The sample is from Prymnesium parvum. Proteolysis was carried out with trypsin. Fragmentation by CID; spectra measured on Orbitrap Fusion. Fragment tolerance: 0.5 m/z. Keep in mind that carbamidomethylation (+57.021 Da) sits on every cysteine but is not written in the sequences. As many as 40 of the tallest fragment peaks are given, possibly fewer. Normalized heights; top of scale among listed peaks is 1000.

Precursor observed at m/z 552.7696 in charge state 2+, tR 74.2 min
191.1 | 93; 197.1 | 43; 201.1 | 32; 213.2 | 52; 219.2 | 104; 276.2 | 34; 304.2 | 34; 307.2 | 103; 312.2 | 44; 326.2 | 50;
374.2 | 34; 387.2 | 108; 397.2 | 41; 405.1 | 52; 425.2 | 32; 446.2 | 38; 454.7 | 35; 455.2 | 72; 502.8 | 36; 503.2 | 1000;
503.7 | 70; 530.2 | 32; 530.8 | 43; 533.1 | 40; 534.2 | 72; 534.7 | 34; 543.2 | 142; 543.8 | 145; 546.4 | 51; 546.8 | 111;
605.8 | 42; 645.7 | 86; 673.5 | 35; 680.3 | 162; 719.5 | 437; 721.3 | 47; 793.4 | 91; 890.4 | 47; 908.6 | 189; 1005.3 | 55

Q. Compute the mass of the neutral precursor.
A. The expression (m/z − 1.00728) × 2 evaluates to 1103.525 Da.

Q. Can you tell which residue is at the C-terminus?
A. Lysine, K.

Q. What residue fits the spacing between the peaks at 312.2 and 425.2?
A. Taking the difference yields 113.0, in agreement with leucine or isoleucine (L/I), residue mass 113.1.

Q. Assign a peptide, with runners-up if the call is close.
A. VPDLEPFCK
Certainty: 99%
Other possibilities: n/a

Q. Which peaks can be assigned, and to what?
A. {"197.1": "b2", "276.2": "y4(2+)", "307.2": "y2", "312.2": "b3", "425.2": "b4", "454.7": "y7(2+)", "503.2": "y8(2+)", "534.2": "y4-NH3", "543.8": "parent-H2O(2+)", "680.3": "y5", "793.4": "y6", "890.4": "y7-H2O", "908.6": "y7"}

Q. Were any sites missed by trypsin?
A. No site was missed.

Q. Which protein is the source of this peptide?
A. 3,4-dihydroxy-2-butanone 4-phosphate synthase (AB1Y20_000164, A0AB34K7F1), residues 183 to 191.

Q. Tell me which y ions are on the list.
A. y2, y4, y5, y6, y7 and y8.